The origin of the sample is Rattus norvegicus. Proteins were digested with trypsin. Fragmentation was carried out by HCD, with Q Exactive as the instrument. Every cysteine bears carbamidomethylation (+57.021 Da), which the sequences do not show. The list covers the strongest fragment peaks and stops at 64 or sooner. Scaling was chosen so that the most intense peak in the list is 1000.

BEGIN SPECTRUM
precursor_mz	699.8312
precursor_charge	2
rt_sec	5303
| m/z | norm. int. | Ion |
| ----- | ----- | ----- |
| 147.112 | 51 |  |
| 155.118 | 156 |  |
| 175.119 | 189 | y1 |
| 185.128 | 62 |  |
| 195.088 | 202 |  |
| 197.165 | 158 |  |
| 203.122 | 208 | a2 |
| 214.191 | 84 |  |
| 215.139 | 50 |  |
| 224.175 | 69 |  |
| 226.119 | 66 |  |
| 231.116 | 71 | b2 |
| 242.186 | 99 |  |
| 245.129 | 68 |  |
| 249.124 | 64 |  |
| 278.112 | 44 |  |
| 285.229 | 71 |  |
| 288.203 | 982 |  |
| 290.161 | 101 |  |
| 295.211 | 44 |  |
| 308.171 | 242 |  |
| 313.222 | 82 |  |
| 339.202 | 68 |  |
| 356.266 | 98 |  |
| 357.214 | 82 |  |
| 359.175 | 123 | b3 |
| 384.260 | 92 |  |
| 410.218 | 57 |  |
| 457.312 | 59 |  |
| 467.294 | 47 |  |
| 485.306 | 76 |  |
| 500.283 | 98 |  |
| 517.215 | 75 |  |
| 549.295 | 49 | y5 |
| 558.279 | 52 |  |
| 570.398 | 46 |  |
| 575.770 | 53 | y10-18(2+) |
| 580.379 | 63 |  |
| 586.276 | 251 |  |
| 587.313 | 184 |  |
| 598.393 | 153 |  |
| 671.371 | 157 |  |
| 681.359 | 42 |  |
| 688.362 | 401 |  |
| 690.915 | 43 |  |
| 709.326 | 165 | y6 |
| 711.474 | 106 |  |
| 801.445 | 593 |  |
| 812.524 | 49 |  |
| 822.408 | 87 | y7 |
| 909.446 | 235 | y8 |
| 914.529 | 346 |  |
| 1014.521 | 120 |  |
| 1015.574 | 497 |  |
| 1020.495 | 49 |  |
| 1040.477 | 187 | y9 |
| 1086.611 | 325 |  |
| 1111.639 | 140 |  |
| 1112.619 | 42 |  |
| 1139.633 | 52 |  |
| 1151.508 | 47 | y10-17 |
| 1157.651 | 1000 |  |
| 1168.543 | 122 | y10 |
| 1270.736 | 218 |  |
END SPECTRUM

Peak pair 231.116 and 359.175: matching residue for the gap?
Delta = 128.059; match: glutamine (Q) (residue mass 128.059).

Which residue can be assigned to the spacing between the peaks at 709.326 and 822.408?
The gap is 113.082, which matches leucine or isoleucine (L/I), residue mass 113.084.

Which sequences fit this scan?
* MVQMSICSSLSR: firm, 99%

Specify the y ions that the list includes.
y1, y5, y6, y7, y8, y9 and y10.

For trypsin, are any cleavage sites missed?
Zero.

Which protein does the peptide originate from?
3'(2'),5'-bisphosphate nucleotidase 1 (Bpnt1, Q9Z1N4), residues 53 to 64.